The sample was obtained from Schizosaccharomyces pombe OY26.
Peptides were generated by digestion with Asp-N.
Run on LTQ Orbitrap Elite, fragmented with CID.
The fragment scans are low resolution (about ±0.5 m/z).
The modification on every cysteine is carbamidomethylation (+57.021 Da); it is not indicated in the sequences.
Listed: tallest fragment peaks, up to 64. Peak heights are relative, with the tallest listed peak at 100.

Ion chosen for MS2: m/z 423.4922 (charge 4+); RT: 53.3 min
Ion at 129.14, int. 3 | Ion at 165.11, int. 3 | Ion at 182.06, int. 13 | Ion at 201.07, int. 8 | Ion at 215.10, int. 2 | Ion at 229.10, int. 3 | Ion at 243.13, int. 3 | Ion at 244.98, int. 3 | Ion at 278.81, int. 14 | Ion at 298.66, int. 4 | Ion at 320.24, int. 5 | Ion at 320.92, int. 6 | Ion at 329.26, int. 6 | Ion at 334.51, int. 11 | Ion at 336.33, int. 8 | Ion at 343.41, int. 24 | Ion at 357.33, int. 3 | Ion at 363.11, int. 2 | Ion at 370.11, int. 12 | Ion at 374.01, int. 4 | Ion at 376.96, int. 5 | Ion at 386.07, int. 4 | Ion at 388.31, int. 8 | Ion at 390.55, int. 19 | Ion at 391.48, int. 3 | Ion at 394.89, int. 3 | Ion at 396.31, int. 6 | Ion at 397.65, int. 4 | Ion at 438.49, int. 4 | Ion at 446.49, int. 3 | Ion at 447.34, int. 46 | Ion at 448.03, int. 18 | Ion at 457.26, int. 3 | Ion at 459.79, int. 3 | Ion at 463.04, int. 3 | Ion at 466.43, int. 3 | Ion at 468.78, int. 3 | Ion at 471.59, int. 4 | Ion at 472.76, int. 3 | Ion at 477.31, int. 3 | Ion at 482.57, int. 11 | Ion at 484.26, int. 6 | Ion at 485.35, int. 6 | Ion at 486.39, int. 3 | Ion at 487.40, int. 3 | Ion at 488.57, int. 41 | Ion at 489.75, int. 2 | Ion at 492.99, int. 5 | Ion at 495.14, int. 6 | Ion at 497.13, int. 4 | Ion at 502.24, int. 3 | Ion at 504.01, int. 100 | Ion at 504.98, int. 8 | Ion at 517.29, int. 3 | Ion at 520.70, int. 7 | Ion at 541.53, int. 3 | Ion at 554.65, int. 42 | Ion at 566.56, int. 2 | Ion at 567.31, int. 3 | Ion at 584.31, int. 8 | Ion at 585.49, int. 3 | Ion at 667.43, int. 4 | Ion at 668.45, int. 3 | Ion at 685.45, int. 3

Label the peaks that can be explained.
ion	m/z
y7^2+	447.34
y8^2+	504.01
y8^3+	336.33
y9^2+	554.65
y9^3+	370.11
b2	229.10
b3	357.33
b4	485.35
b5	584.31
b6	685.45
b6^2+	343.41
a2	201.07
y4 or y12^3+	488.57
b5 13C	585.49

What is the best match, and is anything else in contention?
DLKQVTLFEEGKRK (99%)

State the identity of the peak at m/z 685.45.
The peak at m/z 685.45 is b6: the first 6 residues (DLKQVT), charge 1+.

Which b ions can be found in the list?
b2, b3, b4, b5 and b6.

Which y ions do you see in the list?
y7, y8 and y9.

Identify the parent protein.
Dolichyl-diphosphooligosaccharide--protein glycosyltransferase subunit stt3 (stt3, O94335), residues 724 to 737.